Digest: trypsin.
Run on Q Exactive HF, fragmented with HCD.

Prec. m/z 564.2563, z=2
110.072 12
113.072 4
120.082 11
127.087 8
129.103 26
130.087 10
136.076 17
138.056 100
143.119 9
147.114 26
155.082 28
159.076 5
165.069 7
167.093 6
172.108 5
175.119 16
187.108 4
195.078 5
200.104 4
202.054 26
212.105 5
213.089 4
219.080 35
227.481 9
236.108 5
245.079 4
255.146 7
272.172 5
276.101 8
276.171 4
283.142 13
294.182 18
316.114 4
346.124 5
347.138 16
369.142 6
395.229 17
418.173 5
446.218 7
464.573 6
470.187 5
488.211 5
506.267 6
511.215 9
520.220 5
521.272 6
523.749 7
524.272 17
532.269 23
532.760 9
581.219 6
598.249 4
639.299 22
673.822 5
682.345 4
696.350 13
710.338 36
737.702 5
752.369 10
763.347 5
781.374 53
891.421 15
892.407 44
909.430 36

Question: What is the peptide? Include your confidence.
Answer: AM[Oxidation]QAADETFK (secure)

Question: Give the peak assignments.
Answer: 781.374 (y7) | 892.407 (y8-17) | 710.338 (y6) | 909.430 (y8) | 219.080 (b2) | 155.082 (b2-64) | 129.103 (y1-18) | 147.114 (y1) | 639.299 (y5) | 294.182 (y2) | 524.272 (y4) | 395.229 (y3) | 347.138 (b3) | 891.421 (y8-18) | 283.142 (b3-64) | 120.082 (imm. F) | 130.087 (y1-17) | 276.101 (internal-M[Oxidation]Q) | 446.218 (y8-18^2) | 506.267 (y4-18) | 172.108 (internal-QA-28) | 520.220 (y9-17^2) | 346.124 (internal-DET) | 418.173 (b4) | 276.171 (y2-18) | 200.104 (internal-QA) | 245.079 (internal-DE) | 316.114 (internal-ADE)

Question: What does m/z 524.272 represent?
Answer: m/z 524.272 represents y4, namely the last 4 residues (ETFK), charge 1+.

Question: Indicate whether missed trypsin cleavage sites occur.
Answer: No, none.

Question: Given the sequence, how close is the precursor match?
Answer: Error +1.4 ppm vs. calculated m/z 564.2555.

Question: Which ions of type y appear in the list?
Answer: y1, y2, y3, y4, y5, y6, y7 and y8.